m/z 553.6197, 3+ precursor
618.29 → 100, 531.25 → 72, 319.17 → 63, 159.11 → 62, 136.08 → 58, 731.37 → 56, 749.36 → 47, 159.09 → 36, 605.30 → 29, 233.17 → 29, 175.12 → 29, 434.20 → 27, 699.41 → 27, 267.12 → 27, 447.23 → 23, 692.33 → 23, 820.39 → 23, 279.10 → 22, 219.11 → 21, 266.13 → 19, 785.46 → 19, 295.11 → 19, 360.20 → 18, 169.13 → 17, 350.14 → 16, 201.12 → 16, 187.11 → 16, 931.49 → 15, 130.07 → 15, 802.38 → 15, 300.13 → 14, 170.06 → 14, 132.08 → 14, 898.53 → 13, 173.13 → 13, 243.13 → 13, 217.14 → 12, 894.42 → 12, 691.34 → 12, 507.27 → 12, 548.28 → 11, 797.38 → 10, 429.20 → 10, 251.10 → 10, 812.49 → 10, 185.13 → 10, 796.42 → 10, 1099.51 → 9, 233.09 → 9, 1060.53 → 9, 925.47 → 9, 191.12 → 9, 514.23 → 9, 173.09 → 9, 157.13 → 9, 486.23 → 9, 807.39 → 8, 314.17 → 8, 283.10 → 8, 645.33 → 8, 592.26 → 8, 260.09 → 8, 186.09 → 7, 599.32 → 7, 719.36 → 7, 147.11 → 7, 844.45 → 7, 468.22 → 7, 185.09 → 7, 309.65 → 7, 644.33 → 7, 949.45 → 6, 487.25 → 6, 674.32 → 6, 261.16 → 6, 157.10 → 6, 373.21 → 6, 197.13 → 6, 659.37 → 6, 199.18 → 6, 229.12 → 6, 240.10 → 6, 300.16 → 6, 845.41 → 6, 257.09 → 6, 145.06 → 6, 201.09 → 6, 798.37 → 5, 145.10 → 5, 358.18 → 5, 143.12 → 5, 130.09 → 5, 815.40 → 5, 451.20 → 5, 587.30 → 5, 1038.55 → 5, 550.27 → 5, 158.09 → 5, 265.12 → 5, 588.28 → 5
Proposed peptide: SVNGQIESLISPDGSR
Certainty: 0.99
Mods: none
Calculated monoisotopic mass: 1657.8271 Da
Precursor mass error: +6.1 ppm
Taxon: Mus musculus
Measured neutral mass: 1657.837 Da
Fragment matches:
  175.12 y1
  319.17 y3
  434.20 y4
  531.25 y5
  266.13 y5++
  618.29 y6
  309.65 y6++
  731.37 y7
  844.45 y8
  931.49 y9
  1060.53 y10
  187.11 b2
  358.18 b4
  486.23 b5
  599.32 b6
  815.40 b8
  158.09 y1-NH3
  514.23 y5-NH3
  468.22 b5-H2O
  797.38 b8-H2O
  798.37 b8-NH3
  159.11 a2
  260.09 internal DGS
Likely also present: WSDGLGFSYHNFAR, charge 3, m/z 552.93; its peaks: y4 507.27, y5 644.33, y6 807.39, y7 894.42

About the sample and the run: Sample from Mus musculus. The digesting enzyme was trypsin. Fragment spectra were generated by HCD and measured on Q Exactive.